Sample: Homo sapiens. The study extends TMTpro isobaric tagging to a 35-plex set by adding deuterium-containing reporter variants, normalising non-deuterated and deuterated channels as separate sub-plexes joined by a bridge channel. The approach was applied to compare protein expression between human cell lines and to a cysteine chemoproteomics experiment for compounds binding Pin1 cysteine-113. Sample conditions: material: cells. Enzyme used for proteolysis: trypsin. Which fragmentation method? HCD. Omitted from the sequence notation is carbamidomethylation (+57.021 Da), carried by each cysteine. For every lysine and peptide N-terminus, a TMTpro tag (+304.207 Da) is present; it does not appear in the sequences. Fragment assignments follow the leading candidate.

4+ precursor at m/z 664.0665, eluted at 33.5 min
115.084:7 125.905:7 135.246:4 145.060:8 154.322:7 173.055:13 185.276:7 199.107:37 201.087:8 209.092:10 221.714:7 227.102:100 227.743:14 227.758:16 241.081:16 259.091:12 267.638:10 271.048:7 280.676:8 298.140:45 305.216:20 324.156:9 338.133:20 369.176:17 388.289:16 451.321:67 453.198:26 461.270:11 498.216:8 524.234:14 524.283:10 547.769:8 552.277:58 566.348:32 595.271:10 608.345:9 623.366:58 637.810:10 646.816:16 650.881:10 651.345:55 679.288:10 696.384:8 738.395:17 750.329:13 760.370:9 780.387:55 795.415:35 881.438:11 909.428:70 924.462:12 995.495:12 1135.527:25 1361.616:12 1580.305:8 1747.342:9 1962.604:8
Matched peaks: 451.321 = y1 +K, 566.348 = y2 +D, 623.366 = y3 +G, 738.395 = y4 +D, 795.415 = y5 +G, 924.462 = y6 +E, 995.495 = y7 +A, 646.816 = y10++ +PEA, 552.277 = b2 +SC, 651.345 = b3 +V, 780.387 = b4 +E, 909.428 = b5 +E, 1135.527 = b7 +PE, 1361.616 = b9 +PE, 637.810 = y10-H2O++, 524.283 = a2, 881.438 = a5, 145.060 = internal-GD-CO, 173.055 = internal-GD, 199.107 = internal-EP-CO, 201.087 = internal-EA, 209.092 = internal-EP-H2O, 227.102 = internal-EP, 241.081 = internal-EE-H2O, 259.091 = internal-EE, 298.140 = internal-PEA, 324.156 = internal-PEP, 369.176 = internal-PEAA, 453.198 = internal-EPEP, 498.216 = internal-PEAAE, 524.234 = internal-PEPEA, 595.271 = internal-PEPEAA, 679.288 = internal-PEPEPE, 305.216 = tag ion
Candidates:
1) SCVEEPEPEPEAAEGDGDK (prob. 0.99)
Precursor error: +0.4 ppm | Backbone bonds with an ion: 13 of 18 | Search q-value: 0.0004 | Measured neutral mass: 2652.237 Da | Order not shown by the fragments: S1-C2, P6-E7, P8-E9, P10-A12